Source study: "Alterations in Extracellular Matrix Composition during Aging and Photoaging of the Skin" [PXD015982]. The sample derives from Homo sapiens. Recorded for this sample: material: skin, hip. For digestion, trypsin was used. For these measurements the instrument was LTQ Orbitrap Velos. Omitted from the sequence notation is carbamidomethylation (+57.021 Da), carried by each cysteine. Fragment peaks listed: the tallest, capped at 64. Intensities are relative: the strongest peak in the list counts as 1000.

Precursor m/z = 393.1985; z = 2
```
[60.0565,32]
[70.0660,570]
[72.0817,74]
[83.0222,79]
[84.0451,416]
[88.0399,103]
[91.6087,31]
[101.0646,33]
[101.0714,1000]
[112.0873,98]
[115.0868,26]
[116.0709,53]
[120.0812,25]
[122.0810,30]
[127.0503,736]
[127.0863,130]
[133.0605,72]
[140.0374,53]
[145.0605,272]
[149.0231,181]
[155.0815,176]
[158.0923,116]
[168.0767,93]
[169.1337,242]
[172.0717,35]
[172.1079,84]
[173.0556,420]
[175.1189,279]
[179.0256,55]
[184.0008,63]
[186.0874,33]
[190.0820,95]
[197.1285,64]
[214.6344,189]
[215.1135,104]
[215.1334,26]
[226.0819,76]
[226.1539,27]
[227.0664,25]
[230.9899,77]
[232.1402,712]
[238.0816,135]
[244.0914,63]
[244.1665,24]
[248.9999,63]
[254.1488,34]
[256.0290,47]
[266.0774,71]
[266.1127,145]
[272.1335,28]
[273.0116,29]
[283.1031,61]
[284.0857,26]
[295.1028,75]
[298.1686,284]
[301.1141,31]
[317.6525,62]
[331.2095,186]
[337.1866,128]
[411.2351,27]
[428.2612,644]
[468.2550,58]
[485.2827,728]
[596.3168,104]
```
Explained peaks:
* 70.0660 = immonium P
* 72.0817 = immonium V
* 84.0451 = immonium Q-NH3
* 88.0399 = immonium D
* 101.0714 = immonium Q
* 112.0873 = immonium R-NH3
* 127.0863 = int. GP-CO
* 145.0605 = a2
* 155.0815 = int. GP
* 158.0923 = y1-NH3
* 169.1337 = int. PV-CO
* 173.0556 = b2
* 175.1189 = y1
* 186.0874 = int. QG
* 197.1285 = int. PV
* 214.6344 = y4 2+
* 215.1135 = y2-NH3
* 232.1402 = y2
* 244.0914 = int. DQ
* 254.1488 = int. GPV
* 283.1031 = b3-H2O
* 284.0857 = b3-NH3
* 301.1141 = b3
* 331.2095 = y3
* 411.2351 = y4-NH3
* 428.2612 = y4
* 468.2550 = y5-NH3
* 485.2827 = y5
* 596.3168 = y6-NH3
Assignment: GDQGPVGR 99%
Elemental formula: C31H52N12O12
Calculated monoisotopic mass: 784.3828 Da
Mass error: -0.4 ppm
Order taken from the database: G1-D2